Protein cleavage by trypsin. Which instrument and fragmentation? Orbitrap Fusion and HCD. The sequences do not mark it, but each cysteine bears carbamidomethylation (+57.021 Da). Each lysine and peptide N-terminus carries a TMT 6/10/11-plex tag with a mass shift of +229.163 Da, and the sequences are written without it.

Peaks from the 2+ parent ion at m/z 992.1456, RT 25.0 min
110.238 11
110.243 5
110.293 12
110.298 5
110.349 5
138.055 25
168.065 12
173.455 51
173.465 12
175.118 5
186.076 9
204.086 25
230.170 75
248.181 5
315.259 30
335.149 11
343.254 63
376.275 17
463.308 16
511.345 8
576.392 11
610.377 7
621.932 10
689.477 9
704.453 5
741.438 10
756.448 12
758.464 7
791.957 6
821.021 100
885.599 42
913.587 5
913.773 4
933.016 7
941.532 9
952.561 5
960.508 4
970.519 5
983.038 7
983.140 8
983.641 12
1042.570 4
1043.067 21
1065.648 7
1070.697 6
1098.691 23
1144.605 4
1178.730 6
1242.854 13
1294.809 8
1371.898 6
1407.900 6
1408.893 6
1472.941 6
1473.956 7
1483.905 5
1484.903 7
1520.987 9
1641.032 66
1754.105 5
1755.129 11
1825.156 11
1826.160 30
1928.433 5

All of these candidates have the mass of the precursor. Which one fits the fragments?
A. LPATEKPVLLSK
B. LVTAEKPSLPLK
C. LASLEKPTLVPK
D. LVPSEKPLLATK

Option A, LPATEKPVLLSK.

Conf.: confident
Ion assignments:
* 376.275 = y1
* 463.308 = y2
* 576.392 = y3
* 689.477 = y4
* 885.599 = y6
* 1242.854 = y7
* 621.932 = y7++
* 1371.898 = y8
* 1472.941 = y9
* 1641.032 = y11
* 821.021 = y11++
* 343.254 = b1
* 511.345 = b3
* 741.438 = b5
* 1098.691 = b6
* 1294.809 = b8
* 1407.900 = b9
* 704.453 = b9++
* 1520.987 = b10
* 1178.730 = b7-NH3
* 315.259 = a1
* 1070.697 = a6
* 983.140 = p-H2O++
* 983.641 = p-NH3++
* 756.448 = internal-PATEK
* 230.170 = cleaved tag
* 1408.893 = b9 isotope
* 1473.956 = y9 isotope